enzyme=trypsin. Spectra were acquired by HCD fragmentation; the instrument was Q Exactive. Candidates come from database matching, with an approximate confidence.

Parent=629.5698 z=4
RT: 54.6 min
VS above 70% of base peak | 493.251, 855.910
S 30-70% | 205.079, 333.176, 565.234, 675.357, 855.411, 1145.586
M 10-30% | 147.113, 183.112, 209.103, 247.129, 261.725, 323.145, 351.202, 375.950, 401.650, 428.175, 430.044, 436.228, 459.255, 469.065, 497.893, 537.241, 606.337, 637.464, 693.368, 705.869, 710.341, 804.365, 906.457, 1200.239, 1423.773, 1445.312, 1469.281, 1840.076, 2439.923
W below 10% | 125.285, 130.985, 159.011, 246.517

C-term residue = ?
Residue: lysine (K).

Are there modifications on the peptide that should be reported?
Nope.

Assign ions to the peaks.
y1 147.11
y3 333.18
y6 710.34
y8 906.46
y11 1145.59
y17²⁺ 855.41
b2 209.10
b3 323.15
b4 436.23
b5 493.25
b5²⁺ 247.13
b6 606.34
b7 693.37
b7-H2O 675.36
PGSGE internal 428.18
PGSGEH internal 565.23
y17²⁺ isotope 855.91

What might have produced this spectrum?
  HANIGISLPGSGEHPAAPVYVDGEK [0.99]